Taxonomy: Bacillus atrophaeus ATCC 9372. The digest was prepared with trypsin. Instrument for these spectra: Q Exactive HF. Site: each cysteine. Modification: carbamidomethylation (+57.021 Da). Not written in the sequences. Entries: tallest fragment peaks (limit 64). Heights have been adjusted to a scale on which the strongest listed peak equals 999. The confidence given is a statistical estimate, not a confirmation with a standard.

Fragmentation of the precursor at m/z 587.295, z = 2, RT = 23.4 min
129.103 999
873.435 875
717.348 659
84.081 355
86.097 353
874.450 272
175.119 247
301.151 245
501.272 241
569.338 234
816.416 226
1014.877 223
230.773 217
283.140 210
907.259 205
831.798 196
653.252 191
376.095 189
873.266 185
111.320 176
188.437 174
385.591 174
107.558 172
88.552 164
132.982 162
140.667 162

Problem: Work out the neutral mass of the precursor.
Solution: By the relation M = (m/z − 1.00728) × 2, M is 1172.575 Da.

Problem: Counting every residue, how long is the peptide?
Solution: Residue count: 11.

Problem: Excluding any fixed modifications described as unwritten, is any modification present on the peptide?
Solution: The answer is no.

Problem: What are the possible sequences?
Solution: DGKGVLENGER
Confidence: high

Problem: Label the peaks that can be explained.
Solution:
  175.119 y1
  717.348 y6
  816.416 y7
  873.435 y8
  501.272 y9^2
  301.151 b3
  283.140 b3-18
  84.081 K-17 immonium
  86.097 L/I immonium

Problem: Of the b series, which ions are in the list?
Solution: b3.